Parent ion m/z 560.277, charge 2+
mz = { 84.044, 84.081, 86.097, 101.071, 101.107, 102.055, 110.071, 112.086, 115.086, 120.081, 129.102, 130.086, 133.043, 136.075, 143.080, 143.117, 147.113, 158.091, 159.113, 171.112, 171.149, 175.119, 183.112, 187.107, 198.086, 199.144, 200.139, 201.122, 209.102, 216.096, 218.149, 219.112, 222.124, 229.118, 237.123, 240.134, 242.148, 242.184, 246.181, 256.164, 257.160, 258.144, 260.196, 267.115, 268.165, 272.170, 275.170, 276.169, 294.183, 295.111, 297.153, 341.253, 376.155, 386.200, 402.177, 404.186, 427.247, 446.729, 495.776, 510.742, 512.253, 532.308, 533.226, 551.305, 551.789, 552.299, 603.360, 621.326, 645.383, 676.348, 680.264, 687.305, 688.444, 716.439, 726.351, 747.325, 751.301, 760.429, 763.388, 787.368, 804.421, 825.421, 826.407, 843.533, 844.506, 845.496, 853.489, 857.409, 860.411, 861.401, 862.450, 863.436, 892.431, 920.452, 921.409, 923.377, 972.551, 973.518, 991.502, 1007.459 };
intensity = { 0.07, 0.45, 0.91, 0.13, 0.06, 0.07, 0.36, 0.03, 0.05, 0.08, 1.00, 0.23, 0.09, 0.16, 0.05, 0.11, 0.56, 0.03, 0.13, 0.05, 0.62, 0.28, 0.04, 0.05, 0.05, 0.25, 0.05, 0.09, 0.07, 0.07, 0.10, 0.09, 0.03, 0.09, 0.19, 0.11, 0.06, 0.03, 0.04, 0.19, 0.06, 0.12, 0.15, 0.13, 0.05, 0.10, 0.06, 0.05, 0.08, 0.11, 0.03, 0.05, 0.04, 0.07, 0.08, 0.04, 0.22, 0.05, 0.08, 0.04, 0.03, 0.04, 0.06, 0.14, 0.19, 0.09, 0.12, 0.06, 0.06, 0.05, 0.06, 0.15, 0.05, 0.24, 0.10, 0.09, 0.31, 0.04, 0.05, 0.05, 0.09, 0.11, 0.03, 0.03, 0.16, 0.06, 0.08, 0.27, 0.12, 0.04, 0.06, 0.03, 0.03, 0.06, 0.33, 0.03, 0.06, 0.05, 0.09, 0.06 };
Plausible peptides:
* VVGIAM[Oxidation]ENDR (almost certain)
Formula: C45H78N14O17S; Intensity explained: 30%; Cleavages seen: 8 of 9; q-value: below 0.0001; Stretches of unproven order: N8-D9
Annotated peaks: immonium E-H2O = 84.044, immonium L/I = 86.097, immonium E = 102.055, immonium R-NH3 = 112.086, y1-NH3 = 158.091, a2 = 171.149, y1 = 175.119, b2 = 199.144, GIA internal = 242.148, b3 = 256.164, y6++ = 376.155, y3 = 404.186, y9++ = 510.742, y4 = 533.226, y5 = 680.264, y6-CH4SO = 687.305, y6 = 751.301, y8-CH4SO = 857.409, y8 = 921.409

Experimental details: The specimen is from Nasonia vitripennis. The proteins underwent trypsin digestion. Spectrometer: Q Exactive HF.